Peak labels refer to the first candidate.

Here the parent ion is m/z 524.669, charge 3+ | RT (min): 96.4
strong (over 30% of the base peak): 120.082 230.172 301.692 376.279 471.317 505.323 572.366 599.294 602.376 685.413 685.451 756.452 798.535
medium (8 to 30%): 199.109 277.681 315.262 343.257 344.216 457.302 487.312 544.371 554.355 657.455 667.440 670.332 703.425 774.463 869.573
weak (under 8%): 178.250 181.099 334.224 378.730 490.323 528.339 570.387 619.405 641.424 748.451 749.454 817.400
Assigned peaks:
376.279  y1
505.323  y2
602.376  y3
301.692  y3^2
703.425  y4
774.463  y5
343.257  b1
471.317  b2
572.366  b3
685.451  b4
798.535  b5
869.573  b6
487.312  y2-H2O
685.413  y4-H2O
756.452  y5-H2O
378.730  y5-H2O^2
554.355  b3-H2O
667.440  b4-H2O
315.262  a1
544.371  a3
657.455  a4
181.099  int TP-H2O
199.109  int TP
230.172  whole tag
Proposed peptides:
* [TMT6plex]-IQTLLATPEK[TMT6plex] [almost certain, 99%]
Modifications: a TMT 6/10/11-plex tag on the N-terminus and a TMT 6/10/11-plex tag on K10; Molecular formula: C66[13C]8H128N14[15N]2O20; Theoretical neutral mass: 1570.9700 Da; Intensity explained: 80%; Protein: Nucleotidyl transferase AbiEii/AbiGii toxin family protein (Dhaf_4654, B8FXQ0); Taxon: Desulfitobacterium hafniense; Stretches of unproven order: none

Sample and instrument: Material from Desulfitobacterium hafniense DCB-2 was analysed. Experimental condition: strain: DCB-2; material: cells; extract: OFF-Gel peptide fraction; fraction: 06. The peptides come from proteins digested with trypsin. Instrument and fragmentation method: Orbitrap Fusion Lumos, HCD.